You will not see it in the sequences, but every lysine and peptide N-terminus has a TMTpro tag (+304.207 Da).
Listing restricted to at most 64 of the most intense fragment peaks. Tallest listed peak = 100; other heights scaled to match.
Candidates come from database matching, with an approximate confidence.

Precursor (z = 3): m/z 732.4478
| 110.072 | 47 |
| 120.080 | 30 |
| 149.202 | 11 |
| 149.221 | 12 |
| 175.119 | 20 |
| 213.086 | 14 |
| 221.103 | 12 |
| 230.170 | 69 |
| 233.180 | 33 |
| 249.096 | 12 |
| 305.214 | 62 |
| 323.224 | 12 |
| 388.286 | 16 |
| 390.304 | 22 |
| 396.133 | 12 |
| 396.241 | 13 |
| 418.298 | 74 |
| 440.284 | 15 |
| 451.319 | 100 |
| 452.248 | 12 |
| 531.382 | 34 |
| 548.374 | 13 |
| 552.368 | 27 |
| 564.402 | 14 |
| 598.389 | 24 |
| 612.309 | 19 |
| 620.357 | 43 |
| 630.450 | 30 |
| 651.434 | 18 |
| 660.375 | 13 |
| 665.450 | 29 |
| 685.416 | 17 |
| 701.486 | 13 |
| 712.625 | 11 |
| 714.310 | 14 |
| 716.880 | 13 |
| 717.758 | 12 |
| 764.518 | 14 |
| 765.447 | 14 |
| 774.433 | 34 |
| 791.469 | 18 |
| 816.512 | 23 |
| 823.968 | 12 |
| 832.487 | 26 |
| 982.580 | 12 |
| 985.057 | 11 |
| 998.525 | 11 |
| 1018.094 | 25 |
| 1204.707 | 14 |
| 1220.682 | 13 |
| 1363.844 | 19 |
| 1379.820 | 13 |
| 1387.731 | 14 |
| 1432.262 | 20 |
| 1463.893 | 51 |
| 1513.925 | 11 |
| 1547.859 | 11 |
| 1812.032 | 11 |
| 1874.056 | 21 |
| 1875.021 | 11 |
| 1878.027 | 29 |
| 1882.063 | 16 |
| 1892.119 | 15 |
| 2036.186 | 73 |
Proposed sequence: LLVADKDFSFK - 99%
Modified residues: only the fixed ones
Calculated monoisotopic mass: 2194.3183 Da
Bond coverage: 9 of 10
Protein: Oxidoreductase NAD-binding domain-containing protein 1 (Oxnad1, Q8VE38)
Position in protein: 82-92
Organism: Mus musculus
Measured neutral mass: 2194.322 Da
Stretches of unproven order: K6-D7
Marked peaks:
| 110.072 | 47 | = ?
| 120.080 | 30 | = F immonium
| 149.202 | 11 | = ?
| 149.221 | 12 | = ?
| 175.119 | 20 | = ?
| 213.086 | 14 | = ?
| 221.103 | 12 | = ?
| 230.170 | 69 | = ?
| 233.180 | 33 | = ?
| 249.096 | 12 | = ?
| 305.214 | 62 | = whole tag
| 323.224 | 12 | = ?
| 388.286 | 16 | = ?
| 390.304 | 22 | = a1
| 396.133 | 12 | = ?
| 396.241 | 13 | = ?
| 418.298 | 74 | = b1
| 440.284 | 15 | = ?
| 451.319 | 100 | = y1
| 452.248 | 12 | = ?
| 531.382 | 34 | = b2
| 548.374 | 13 | = ?
| 552.368 | 27 | = ?
| 564.402 | 14 | = ?
| 598.389 | 24 | = y2
| 612.309 | 19 | = ?
| 620.357 | 43 | = ?
| 630.450 | 30 | = b3
| 651.434 | 18 | = ?
| 660.375 | 13 | = ?
| 665.450 | 29 | = ?
| 685.416 | 17 | = y3
| 701.486 | 13 | = b4
| 712.625 | 11 | = ?
| 714.310 | 14 | = ?
| 716.880 | 13 | = ?
| 717.758 | 12 | = ?
| 764.518 | 14 | = ?
| 765.447 | 14 | = ?
| 774.433 | 34 | = y8-H2O++
| 791.469 | 18 | = ?
| 816.512 | 23 | = b5
| 823.968 | 12 | = y9-H2O++
| 832.487 | 26 | = y4
| 982.580 | 12 | = ?
| 985.057 | 11 | = ?
| 998.525 | 11 | = ?
| 1018.094 | 25 | = ?
| 1204.707 | 14 | = ?
| 1220.682 | 13 | = ?
| 1363.844 | 19 | = b7
| 1379.820 | 13 | = y6
| 1387.731 | 14 | = ?
| 1432.262 | 20 | = ?
| 1463.893 | 51 | = ?
| 1513.925 | 11 | = ?
| 1547.859 | 11 | = y8-H2O
| 1812.032 | 11 | = ?
| 1874.056 | 21 | = ?
| 1875.021 | 11 | = ?
| 1878.027 | 29 | = ?
| 1882.063 | 16 | = ?
| 1892.119 | 15 | = ?
| 2036.186 | 73 | = ?

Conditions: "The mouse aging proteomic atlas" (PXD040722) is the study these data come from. The sample is from Mus musculus. Experimental condition: strain: C57BL/6J; genotype: wild type; mixed in run: ages 6, 15, 24 and 30 months. enzyme=trypsin. Note that the instrument was Orbitrap Fusion Lumos.